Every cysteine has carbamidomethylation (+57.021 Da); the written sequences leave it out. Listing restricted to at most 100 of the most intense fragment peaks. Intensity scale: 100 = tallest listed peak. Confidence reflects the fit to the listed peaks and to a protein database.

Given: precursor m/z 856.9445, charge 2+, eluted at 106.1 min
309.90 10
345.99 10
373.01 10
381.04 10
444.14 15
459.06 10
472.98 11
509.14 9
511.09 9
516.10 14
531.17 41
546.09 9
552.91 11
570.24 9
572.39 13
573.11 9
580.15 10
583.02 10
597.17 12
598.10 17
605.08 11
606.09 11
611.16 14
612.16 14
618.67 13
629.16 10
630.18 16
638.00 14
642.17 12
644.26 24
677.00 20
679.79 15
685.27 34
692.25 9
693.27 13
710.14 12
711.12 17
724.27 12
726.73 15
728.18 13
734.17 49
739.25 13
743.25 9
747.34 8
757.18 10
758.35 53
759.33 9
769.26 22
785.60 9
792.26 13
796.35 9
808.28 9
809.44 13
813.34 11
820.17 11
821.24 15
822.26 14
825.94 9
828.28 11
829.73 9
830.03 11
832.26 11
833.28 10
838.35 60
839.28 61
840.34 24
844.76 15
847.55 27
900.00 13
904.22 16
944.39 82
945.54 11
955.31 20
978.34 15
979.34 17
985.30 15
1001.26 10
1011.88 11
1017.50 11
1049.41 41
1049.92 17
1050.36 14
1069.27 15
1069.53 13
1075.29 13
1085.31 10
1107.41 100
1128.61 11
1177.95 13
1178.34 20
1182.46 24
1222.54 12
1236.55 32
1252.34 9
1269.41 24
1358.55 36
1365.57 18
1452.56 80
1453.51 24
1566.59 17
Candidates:
1. FISEEYWNISALLK (confidence 99%)
Modifications: none | Elemental formula: C82H121N17O23 | Theoretical neutral mass: 1711.8821 Da | Error: -4.5 ppm | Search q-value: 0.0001
Ions assigned:
ion	m/z
y3	373.01
y4	444.14
y5	531.17
y6	644.26
y7	758.35
y8	944.39
y9	1107.41
y10	1236.55
y10^2+	618.67
y11	1365.57
y12	1452.56
y12^2+	726.73
b5	606.09
b6	769.26
b7	955.31
b8	1069.27
b9	1182.46
b10	1269.41
b13	1566.59
b4-H2O	459.06
y7 13C	759.33
y8 13C	945.54

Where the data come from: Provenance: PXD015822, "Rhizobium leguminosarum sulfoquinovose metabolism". Source organism: Rhizobium cf. leguminosarum. Sample details: material: whole cell lysate; treatment: sulfoquinovose. The sample was digested using trypsin. Fragmentation was carried out by CID, with LTQ Orbitrap Elite as the instrument. Fragments were measured at unit resolution, so match them within 0.5 m/z.